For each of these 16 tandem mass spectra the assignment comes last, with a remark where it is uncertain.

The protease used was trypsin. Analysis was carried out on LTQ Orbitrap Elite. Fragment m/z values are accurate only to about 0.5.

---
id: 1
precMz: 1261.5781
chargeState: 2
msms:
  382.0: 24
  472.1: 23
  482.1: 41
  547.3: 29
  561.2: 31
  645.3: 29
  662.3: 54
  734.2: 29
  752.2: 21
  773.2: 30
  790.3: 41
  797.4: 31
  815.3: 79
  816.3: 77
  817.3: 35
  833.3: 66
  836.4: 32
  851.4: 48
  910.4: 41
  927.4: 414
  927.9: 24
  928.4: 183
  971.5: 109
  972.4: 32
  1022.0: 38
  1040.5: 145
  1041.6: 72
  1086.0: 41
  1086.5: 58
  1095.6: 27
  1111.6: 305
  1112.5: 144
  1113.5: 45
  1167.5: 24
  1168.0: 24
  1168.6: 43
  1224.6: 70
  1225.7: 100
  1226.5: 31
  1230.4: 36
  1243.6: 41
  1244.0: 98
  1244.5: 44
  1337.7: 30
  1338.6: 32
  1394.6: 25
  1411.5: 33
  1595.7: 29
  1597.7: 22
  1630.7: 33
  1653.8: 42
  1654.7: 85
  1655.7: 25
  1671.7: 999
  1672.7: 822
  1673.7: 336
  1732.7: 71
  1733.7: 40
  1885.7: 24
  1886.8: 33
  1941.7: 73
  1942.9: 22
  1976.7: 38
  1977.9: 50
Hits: no confident match
Neutral mass: 2521.142 Da

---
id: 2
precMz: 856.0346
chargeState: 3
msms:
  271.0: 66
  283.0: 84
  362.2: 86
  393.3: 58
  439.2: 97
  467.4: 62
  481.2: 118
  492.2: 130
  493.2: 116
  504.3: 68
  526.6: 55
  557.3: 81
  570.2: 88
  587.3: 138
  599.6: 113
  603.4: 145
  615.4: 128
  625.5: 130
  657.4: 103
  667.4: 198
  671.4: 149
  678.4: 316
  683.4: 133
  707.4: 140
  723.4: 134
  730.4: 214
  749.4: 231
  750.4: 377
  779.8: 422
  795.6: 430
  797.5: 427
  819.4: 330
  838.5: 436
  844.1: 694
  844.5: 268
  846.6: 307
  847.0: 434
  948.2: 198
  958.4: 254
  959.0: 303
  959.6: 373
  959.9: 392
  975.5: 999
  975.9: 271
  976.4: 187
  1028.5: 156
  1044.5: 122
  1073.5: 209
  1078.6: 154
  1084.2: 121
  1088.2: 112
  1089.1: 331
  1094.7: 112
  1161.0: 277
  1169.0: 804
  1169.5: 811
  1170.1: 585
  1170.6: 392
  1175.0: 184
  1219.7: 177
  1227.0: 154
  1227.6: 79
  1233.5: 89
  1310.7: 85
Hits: not identified
Neutral mass: 2565.082 Da

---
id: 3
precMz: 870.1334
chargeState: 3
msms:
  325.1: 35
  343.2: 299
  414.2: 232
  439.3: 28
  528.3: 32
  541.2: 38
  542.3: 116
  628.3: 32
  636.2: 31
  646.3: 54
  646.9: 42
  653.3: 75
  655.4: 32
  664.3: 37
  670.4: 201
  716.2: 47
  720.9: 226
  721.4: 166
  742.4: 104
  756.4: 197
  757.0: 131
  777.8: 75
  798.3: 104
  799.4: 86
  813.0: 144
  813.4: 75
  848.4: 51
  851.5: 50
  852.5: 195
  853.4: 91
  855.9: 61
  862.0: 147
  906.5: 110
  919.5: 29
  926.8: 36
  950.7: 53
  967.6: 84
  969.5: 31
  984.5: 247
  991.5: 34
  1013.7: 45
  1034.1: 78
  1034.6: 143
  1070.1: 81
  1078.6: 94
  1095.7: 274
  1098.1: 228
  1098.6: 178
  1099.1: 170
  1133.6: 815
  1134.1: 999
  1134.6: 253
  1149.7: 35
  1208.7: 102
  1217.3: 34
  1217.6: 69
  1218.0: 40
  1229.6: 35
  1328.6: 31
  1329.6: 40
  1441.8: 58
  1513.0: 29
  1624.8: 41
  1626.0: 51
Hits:
1. LAVAGGFADSDIPLLALWQQQAPAR [fairly confident]
PTMs: none; Neutral mass: 2607.378 Da; Order taken from the database: L1-L14, P23-A24
Labelled peaks:
y3-H2O+: 325.1
y3+: 343.2
y4+: 414.2
y5+: 542.3
y6-NH3+: 653.3
b14-H2O++: 655.4
b14++: 664.3
y6+: 670.4
b15++: 720.9
b16++: 756.4
y7+: 798.3
b17++: 813.0
y15-H2O++: 851.5
y8+: 984.5
b20++: 1034.1
b21++: 1098.1
b22++: 1133.6
b24-H2O++: 1208.7
b24++: 1217.6
b17+: 1624.8
b17+ isotope: 1626.0

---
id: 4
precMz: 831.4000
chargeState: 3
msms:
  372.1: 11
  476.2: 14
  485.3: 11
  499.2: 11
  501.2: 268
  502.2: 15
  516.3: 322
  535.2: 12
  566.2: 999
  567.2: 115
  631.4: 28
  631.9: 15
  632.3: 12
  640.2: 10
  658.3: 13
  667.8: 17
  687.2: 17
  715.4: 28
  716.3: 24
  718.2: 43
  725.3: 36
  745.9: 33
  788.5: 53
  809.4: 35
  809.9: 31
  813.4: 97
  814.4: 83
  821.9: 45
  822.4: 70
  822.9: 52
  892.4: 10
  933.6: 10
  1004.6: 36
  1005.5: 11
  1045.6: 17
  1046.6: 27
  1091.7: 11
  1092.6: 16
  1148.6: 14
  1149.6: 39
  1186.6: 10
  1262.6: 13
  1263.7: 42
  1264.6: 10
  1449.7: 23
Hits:
1. ENQELM(+15.99)IQKMNLEEELDELK [leaning]
2. ENQELMIQKM(+15.99)NLEEELDELK [doubtful]
The site of the modification is ambiguous.
Neutral mass: 2491.178 Da
Labelled peaks (best match):
b4+: 501.2
b4+ isotope: 502.2
b9++: 566.2
b10++: 631.4
y12++: 745.9
y19+++: 788.5
b13++: 809.4
y8+: 1004.6
y8+ isotope: 1005.5

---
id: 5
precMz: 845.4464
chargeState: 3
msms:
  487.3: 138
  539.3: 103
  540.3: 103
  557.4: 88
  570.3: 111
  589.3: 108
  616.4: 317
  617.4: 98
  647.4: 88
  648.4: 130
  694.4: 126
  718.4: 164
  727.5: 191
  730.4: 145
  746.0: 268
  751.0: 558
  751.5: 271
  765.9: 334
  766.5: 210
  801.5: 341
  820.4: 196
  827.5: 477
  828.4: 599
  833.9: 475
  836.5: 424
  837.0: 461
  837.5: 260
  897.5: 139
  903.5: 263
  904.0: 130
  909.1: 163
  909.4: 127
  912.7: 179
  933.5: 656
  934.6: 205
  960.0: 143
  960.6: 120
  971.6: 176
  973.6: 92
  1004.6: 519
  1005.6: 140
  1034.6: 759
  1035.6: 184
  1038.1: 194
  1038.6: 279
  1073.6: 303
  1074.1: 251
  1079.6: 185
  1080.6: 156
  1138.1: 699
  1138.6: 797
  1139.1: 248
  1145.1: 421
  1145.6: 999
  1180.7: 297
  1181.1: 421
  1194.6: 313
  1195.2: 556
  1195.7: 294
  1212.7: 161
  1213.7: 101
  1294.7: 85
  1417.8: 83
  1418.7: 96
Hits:
1. HIGNILWVAPASQITSQEEAELK [confident]
PTMs: none; Neutral mass: 2533.317 Da; Order taken from the database: H1-L6, W7-A9, P10-Q13, T15-Q17
Labelled peaks:
y5+: 589.3
b6+: 648.4
b13++: 694.4
y6+: 718.4
b14++: 751.0
y14++: 765.9
y15++ or b15++: 801.5
b17++: 909.1
y8+ or b8+: 933.5
b18++: 973.6
b9+: 1004.6
b9+ isotope: 1005.6
y9+: 1034.6
y9+ isotope: 1035.6
b19++: 1038.1
b20++: 1073.6
b21++: 1138.1
b22++: 1194.6

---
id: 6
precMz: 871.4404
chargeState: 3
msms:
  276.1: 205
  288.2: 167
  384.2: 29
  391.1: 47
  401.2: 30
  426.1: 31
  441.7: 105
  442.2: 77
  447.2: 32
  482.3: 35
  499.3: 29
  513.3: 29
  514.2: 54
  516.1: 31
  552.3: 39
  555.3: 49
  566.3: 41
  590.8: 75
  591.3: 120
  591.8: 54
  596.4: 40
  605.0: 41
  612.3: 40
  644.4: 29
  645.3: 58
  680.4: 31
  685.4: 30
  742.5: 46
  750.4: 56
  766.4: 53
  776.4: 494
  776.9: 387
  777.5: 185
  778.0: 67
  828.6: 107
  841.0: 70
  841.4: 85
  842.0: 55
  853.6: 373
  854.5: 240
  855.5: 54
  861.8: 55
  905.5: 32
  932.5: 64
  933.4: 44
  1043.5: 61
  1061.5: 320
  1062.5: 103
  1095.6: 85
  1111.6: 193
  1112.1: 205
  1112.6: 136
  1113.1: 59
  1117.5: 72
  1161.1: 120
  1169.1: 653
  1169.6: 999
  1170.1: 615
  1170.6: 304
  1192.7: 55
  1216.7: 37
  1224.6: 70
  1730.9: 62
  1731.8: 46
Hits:
1. RVLIREDLNVPMDEAGQIGDDTR [fairly confident]
PTMs: none; Neutral mass: 2611.299 Da; Order taken from the database: R1-I4, R5-E6, L8-V10, P11-D13, A15-D20, T22-R23
Labelled peaks:
y2+: 276.1
b6++: 384.2
y3+: 391.1
b7++: 441.7
b4+: 482.3
b10++: 605.0
b11-H2O++: 644.4
b13++: 776.4
b14++: 841.4
y9+: 932.5
y9+ isotope: 933.4
y10-H2O+: 1043.5
y10+: 1061.5
y10+ isotope: 1062.5
b20++: 1111.6
b21++: 1169.1
y16+: 1730.9
y16+ isotope: 1731.8

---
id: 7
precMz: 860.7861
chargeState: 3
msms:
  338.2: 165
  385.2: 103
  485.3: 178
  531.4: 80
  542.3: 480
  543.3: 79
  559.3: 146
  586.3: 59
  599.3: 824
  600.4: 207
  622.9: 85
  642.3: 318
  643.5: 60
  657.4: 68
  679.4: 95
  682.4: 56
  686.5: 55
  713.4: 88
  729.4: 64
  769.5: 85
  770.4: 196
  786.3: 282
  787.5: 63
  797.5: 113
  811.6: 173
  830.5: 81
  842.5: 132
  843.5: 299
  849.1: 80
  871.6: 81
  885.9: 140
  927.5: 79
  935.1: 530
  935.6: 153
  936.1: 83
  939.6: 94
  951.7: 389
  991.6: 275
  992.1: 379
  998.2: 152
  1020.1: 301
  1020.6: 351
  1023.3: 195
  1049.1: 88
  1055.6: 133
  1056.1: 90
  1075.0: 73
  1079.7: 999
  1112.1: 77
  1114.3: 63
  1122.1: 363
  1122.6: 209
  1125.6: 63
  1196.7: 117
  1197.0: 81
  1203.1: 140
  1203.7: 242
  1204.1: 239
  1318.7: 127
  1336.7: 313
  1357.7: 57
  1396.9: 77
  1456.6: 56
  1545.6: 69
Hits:
1. TAENAVAEPVVYLVGQQVLGGFYR [confident]
PTMs: none; Neutral mass: 2579.336 Da; Order taken from the database: T1-V6, P9-Y12, G15-Q16
Labelled peaks:
y2+: 338.2
y3+: 485.3
y4+: 542.3
y4+ isotope: 543.3
b6+: 586.3
y5+: 599.3
y5+ isotope: 600.4
b12++: 622.9
b7+: 657.4
b13++: 679.4
b14++: 729.4
b8+: 786.3
b8+ isotope: 787.5
y7+: 811.6
b17++: 885.9
b18++: 935.1
y8+: 939.6
b19++: 991.6
y18++: 998.2
b20++: 1020.1
b21++: 1049.1
b22++: 1122.1
b23++: 1203.7
y12+: 1336.7
b13+: 1357.7
b14+: 1456.6

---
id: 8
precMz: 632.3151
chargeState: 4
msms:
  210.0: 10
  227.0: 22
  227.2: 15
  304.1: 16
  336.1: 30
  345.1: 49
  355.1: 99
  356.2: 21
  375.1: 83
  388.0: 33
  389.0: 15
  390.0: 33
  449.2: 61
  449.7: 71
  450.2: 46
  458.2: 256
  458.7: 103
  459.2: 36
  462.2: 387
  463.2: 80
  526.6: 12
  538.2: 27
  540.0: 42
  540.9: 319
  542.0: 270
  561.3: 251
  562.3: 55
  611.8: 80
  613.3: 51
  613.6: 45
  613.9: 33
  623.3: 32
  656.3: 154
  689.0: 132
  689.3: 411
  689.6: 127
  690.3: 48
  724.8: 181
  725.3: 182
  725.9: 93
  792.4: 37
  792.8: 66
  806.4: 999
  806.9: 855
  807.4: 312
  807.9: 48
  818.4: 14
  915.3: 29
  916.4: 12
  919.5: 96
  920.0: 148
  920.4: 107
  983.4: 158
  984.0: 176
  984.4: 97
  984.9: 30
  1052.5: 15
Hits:
1. DLAMHVAASRPEVAYPEQVSAER [fairly confident]
PTMs: none; Neutral mass: 2525.231 Da; Order taken from the database: D1-R10, P11-A14, A21-R23
Labelled peaks:
y6++: 345.1
y3+: 375.1
y8++: 458.2
y4+: 462.2
y4+ isotope: 463.2
y9++: 540.0
y5+: 561.3
y5+ isotope: 562.3
b18+++: 656.3
y12++ or b13++: 689.6
b14++: 725.3
b15++: 806.4
y7+: 818.4
y8+: 915.3
y8+ isotope: 916.4
b17++: 919.5
b18++: 984.0
b10+: 1052.5

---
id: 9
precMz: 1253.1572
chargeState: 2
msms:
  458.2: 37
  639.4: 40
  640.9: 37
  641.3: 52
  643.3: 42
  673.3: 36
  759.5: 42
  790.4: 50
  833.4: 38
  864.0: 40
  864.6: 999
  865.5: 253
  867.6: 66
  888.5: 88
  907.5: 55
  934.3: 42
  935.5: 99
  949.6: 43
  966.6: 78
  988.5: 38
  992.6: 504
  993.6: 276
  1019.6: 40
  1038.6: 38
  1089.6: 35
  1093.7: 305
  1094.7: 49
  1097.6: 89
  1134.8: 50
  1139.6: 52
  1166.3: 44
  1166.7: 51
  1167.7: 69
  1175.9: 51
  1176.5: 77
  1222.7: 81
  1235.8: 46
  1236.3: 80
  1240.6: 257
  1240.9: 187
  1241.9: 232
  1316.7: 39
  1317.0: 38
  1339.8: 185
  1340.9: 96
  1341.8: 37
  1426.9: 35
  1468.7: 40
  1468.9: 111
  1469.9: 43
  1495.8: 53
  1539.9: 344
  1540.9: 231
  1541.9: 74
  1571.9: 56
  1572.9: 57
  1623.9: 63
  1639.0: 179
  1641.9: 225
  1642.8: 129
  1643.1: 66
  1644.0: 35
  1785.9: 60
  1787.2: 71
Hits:
1. FLSQPFFVAEVFTGAPGTYVSLK [fairly confident]
PTMs: none; Neutral mass: 2504.300 Da; Order taken from the database: F1-F6, P16-K23
Labelled peaks:
b4-H2O+: 458.2
y8+: 864.6
y8+ isotope: 865.5
b7+: 867.6
y9+: 935.5
b8-NH3+: 949.6
b8+: 966.6
y10+: 992.6
y10+ isotope: 993.6
b9-H2O+: 1019.6
y11+: 1093.7
y11+ isotope: 1094.7
b10+: 1166.7
y12-H2O+: 1222.7
y12+: 1240.6
y13+: 1339.8
y13+ isotope: 1340.9
y14+: 1468.9
y14+ isotope: 1469.9
b13-H2O+: 1495.8
y15+: 1539.9
y15+ isotope: 1540.9
b15-H2O+: 1623.9
y16+: 1639.0
b15+: 1641.9
b15+ isotope: 1642.8
y17+: 1785.9

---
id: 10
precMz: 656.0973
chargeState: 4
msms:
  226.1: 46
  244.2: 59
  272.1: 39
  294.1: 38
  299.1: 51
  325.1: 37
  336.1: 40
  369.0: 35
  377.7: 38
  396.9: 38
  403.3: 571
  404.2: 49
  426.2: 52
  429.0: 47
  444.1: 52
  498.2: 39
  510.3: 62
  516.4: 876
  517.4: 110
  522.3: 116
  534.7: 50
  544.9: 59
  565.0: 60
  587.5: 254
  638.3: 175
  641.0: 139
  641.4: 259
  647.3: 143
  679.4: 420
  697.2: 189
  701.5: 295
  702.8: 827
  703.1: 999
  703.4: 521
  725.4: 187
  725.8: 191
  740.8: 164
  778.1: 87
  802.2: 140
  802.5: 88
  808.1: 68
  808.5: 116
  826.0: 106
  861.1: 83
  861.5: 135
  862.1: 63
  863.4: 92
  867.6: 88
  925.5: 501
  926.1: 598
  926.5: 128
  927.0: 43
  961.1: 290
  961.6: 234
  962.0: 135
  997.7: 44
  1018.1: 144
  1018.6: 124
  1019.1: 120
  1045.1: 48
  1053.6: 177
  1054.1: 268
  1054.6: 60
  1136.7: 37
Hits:
1. VTGFVGGSVGKPHPLSEAEANAILDR [fairly confident]
PTMs: none; Neutral mass: 2620.360 Da; Order taken from the database: V1-G10, K11-A18, L24-R26
Labelled peaks:
y2-H2O+: 272.1
y3+: 403.3
y3+ isotope: 404.2
y4+: 516.4
y4+ isotope: 517.4
y5+: 587.5
b20+++: 641.4
b21+++: 679.4
y6+: 701.5
b22+++: 703.1
b23+++: 740.8
b18++: 861.1
b10+: 861.5
b19++: 925.5
b20++: 961.1
b21++: 1018.1
b22++: 1053.6

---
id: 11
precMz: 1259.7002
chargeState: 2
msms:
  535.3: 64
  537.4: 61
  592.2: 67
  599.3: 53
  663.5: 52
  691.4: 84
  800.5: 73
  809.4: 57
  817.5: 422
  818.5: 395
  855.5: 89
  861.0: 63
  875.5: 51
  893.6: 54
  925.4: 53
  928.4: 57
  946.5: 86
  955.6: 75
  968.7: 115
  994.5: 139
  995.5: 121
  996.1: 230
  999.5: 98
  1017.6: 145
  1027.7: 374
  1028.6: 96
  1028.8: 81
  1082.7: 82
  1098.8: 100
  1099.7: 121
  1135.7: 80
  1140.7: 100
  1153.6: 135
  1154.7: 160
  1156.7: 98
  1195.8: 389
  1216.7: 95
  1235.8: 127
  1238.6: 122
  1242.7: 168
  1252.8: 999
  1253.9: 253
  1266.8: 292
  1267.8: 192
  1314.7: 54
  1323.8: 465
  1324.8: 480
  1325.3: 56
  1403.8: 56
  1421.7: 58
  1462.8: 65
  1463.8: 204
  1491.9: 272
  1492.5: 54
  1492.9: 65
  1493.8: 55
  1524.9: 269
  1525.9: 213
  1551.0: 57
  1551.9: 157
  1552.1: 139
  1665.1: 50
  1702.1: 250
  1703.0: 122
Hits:
1. GLELLEEAIGGLAPGAPIPGEVIFR [fairly confident]
PTMs: none; Neutral mass: 2517.386 Da; Order taken from the database: G1-A8, P14-G15, P17-I18, P19-G20, E21-R25
Labelled peaks:
y5+: 663.5
y7-NH3+: 800.5
y7+: 817.5
b8+: 855.5
b9+: 968.7
y9+: 1027.7
y9+ isotope: 1028.6
b11+: 1082.7
y10+: 1098.8
b12+: 1195.8
y12-NH3+: 1235.8
y12+: 1252.8
y12+ isotope: 1253.9
b13+: 1266.8
b13+ isotope: 1267.8
y13+: 1323.8
y13+ isotope: 1324.8
b15-NH3+: 1403.8
b16+: 1491.9
y16+: 1551.0
b18+: 1702.1
b18+ isotope: 1703.0

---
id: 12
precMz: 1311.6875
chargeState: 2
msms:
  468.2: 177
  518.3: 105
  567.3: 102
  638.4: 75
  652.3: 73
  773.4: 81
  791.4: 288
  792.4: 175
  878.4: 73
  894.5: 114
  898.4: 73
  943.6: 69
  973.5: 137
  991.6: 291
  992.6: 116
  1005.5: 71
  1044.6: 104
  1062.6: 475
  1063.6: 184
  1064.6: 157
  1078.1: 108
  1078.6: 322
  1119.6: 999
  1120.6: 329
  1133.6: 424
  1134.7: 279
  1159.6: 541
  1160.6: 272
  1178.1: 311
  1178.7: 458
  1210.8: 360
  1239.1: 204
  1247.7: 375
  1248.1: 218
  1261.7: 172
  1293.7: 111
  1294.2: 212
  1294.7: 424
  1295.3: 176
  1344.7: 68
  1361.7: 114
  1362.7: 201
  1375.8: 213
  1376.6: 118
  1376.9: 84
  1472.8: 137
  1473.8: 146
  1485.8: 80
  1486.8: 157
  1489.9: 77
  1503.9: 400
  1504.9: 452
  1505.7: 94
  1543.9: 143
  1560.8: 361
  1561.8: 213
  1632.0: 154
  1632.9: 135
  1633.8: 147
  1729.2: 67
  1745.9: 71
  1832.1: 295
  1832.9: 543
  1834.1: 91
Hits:
1. GPIHISADSLAAQNKPQQQAVYTGK [confident]
PTMs: none; Neutral mass: 2621.360 Da; Order taken from the database: G1-I3, H4-I5, S6-D8, P16-Q17, T23-K25
Labelled peaks:
y4+: 468.2
b5+: 518.3
y5+: 567.3
y6+: 638.4
b8-H2O+: 773.4
b8+: 791.4
b8+ isotope: 792.4
b9+: 878.4
y8+: 894.5
b10-H2O+: 973.5
b10+: 991.6
b10+ isotope: 992.6
y9-NH3+: 1005.5
b11-H2O+: 1044.6
b11+: 1062.6
b11+ isotope: 1063.6
b21++: 1078.1
y10+: 1119.6
y10+ isotope: 1120.6
b12+: 1133.6
b12+ isotope: 1134.7
b22++: 1159.6
y22++: 1178.1
y11+: 1247.7
b13+: 1261.7
y12-NH3+: 1344.7
y12+: 1361.7
b14+: 1375.8
b14+ isotope: 1376.6
y13-NH3+: 1472.8
y13-NH3+ isotope: 1473.8
b15-H2O+: 1485.8
b15-NH3+: 1486.8
y13+: 1489.9
b15+: 1503.9
b15+ isotope: 1504.9
y14-NH3+: 1543.9
y14+: 1560.8
y14+ isotope: 1561.8
y15+: 1632.0
y15+ isotope: 1632.9
y17+: 1832.1

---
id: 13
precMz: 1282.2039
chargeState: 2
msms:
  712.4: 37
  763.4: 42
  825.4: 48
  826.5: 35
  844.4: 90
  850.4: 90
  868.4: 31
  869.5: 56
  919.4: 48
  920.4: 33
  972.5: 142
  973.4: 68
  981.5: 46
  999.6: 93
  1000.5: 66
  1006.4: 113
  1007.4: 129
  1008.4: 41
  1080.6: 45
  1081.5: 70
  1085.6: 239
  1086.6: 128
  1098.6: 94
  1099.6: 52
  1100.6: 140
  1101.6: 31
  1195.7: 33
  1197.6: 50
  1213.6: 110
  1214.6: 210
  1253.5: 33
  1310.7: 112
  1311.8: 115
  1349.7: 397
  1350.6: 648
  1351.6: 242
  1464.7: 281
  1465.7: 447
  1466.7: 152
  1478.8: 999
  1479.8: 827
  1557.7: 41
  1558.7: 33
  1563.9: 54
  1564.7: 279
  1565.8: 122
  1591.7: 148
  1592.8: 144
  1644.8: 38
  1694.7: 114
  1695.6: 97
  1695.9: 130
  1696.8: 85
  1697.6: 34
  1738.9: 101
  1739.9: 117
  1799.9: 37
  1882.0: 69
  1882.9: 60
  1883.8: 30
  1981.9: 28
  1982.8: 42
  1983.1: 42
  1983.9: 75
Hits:
1. EIEILQVFLPAPLTPEEIDGAIR [fairly confident]
PTMs: none; Neutral mass: 2562.393 Da; Order taken from the database: E1-Q6, P10-A11, P15-R23
Labelled peaks:
b7+: 825.4
y17++: 919.4
b8+: 972.5
b8+ isotope: 973.4
y9-H2O+: 981.5
y9+: 999.6
y9+ isotope: 1000.5
b9+: 1085.6
b9+ isotope: 1086.6
y10+: 1100.6
y10+ isotope: 1101.6
y11-H2O+: 1195.7
y11+: 1213.6
y12+: 1310.7
y12+ isotope: 1311.8
b12+: 1350.6
b12+ isotope: 1351.6
y14+: 1478.8
y14+ isotope: 1479.8
b14+: 1564.7
b14+ isotope: 1565.8
y15+: 1591.7
y15+ isotope: 1592.8
y16+: 1738.9
y16+ isotope: 1739.9

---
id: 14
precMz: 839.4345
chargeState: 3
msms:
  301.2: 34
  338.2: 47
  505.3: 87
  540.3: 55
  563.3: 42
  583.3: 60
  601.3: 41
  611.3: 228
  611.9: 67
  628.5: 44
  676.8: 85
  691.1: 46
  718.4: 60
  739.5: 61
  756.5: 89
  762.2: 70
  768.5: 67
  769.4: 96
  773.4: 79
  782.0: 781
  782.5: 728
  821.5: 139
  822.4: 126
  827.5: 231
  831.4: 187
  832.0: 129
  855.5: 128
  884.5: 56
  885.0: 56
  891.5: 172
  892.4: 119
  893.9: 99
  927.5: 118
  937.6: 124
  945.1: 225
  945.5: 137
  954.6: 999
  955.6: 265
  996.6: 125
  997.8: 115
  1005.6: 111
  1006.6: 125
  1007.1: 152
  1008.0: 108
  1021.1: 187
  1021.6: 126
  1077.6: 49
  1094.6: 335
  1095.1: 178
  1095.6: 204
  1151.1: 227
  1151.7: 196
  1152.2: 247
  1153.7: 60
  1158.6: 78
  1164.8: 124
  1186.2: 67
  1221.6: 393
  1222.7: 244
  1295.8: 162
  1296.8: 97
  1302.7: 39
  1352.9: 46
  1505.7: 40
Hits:
1. VNLVMAQVVPLMPSDQAFASGVDK [fairly confident]
PTMs: none; Neutral mass: 2515.282 Da; Order taken from the database: V1-N2, L3-A6, P10-L11, P13-A19, S20-K24
Labelled peaks:
y5+: 505.3
b5-NH3+: 540.3
y12++ or b6-NH3+: 611.3
b6+: 628.5
y13++: 676.8
b7-NH3+: 739.5
b7+: 756.5
y15++: 782.0
a8+: 827.5
y16++: 831.4
b8+: 855.5
b9-NH3+: 937.6
y18++: 945.1
b9+: 954.6
b9+ isotope: 955.6
b19++: 1006.6
y22++: 1152.2
b11+: 1164.8
y12+: 1221.6
y12+ isotope: 1222.7
b12+: 1295.8
b12+ isotope: 1296.8
y13+: 1352.9

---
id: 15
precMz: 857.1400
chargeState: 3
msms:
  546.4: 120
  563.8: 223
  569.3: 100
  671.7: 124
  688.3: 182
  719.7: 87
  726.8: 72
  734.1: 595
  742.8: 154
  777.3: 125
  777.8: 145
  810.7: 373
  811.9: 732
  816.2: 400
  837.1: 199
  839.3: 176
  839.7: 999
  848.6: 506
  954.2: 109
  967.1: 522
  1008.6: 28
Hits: unidentified
Neutral mass: 2568.398 Da

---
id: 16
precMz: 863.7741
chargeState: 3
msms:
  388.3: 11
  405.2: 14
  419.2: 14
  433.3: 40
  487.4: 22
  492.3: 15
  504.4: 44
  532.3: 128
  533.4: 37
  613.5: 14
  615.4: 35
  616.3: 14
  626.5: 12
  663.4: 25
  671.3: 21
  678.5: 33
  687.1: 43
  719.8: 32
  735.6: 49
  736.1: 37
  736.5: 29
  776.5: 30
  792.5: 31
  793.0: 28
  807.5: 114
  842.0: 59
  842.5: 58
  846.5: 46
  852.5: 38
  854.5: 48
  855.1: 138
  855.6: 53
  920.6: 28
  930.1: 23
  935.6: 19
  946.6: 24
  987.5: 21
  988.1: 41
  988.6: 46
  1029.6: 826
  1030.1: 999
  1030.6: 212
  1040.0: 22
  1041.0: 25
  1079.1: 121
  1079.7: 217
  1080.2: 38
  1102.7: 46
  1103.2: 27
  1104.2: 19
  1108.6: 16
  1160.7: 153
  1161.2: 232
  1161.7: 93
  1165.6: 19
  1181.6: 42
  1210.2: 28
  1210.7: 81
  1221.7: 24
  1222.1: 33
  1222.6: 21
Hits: no peptide assigned
Neutral mass: 2588.300 Da